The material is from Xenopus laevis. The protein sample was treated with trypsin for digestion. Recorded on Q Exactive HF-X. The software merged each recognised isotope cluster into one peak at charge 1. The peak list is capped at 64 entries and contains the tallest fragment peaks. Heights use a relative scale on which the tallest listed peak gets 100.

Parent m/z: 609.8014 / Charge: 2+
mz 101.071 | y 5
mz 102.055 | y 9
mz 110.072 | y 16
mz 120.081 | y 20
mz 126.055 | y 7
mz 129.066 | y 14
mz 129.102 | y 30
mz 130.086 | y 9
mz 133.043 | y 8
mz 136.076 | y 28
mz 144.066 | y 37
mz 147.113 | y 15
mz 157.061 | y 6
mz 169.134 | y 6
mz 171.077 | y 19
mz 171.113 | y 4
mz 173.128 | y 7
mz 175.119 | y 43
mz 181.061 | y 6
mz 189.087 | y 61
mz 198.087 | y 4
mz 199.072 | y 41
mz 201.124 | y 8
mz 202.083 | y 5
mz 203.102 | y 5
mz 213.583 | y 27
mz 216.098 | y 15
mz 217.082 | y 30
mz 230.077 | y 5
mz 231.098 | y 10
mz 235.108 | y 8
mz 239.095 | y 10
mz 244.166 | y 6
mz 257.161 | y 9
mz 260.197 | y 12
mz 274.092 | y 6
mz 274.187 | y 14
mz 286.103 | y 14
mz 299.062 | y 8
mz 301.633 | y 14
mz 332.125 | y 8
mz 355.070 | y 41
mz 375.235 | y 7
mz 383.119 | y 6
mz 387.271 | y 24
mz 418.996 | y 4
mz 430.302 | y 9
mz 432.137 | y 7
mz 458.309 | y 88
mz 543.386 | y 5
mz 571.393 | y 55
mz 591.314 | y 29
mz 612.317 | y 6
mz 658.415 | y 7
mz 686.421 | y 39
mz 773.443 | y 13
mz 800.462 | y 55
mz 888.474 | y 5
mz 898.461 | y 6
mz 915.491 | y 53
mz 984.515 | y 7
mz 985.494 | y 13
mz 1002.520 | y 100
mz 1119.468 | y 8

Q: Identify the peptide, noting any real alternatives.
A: DTSDNDIALVR (prob. 0.99)

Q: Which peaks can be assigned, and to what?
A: 175.119 (y1) | 189.087 (a2) | 199.072 (b2-H2O) | 202.083 (internal-DN-CO) | 217.082 (b2) | 230.077 (internal-DN) | 257.161 (y2-NH3) | 274.187 (y2) | 286.103 (b3-H2O) | 387.271 (y3) | 432.137 (internal-SDND) | 458.309 (y4) | 571.393 (y5) | 686.421 (y6) | 800.462 (y7) | 898.461 (y8-NH3) | 915.491 (y8) | 984.515 (y9-H2O) | 985.494 (y9-NH3) | 1002.520 (y9)

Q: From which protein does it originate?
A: Vitamin K-dependent protein C (proc.L, A0A8J0VAB2), residues 283 to 293; number of other genes with the same peptide: 1.